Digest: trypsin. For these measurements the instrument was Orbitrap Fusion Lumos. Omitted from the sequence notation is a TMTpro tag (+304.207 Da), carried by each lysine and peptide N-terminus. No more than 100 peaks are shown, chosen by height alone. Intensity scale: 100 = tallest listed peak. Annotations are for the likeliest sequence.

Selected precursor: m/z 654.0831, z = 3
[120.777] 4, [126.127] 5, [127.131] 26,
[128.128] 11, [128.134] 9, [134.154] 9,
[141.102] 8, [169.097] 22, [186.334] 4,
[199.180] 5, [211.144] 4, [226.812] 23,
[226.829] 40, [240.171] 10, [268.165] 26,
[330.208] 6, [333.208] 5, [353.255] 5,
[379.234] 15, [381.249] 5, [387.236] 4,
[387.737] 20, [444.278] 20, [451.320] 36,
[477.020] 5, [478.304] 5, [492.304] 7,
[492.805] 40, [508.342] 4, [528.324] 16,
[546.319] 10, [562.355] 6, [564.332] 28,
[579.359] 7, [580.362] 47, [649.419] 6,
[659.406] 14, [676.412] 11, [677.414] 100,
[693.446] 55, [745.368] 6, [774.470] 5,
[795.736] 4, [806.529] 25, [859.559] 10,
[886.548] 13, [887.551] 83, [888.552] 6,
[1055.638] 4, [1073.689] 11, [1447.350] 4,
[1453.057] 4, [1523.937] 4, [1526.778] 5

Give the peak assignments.
126.127	reporter
127.131	reporter
128.128	reporter
128.134	reporter
134.154	reporter
141.102	int PA-CO
169.097	int PA
211.144	int LP
268.165	int PAV
379.234	int PLPA
381.249	int LPAV
451.320	y1+
478.304	int PLPAV
546.319	b3-H2O+
562.355	y2-H2O+
564.332	b3+
580.362	y2+
649.419	a4+
659.406	b4-H2O+
677.414	b4+
693.446	y3+
774.470	b5+
806.529	y4+
859.559	a6+
887.551	b6+
888.552	b6+ isotope
1055.638	b8+
1073.689	y7+

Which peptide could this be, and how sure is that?
1) SATLPLPAVILEK | almost certain

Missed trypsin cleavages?
No.

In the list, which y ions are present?
y1, y2, y3, y4 and y7.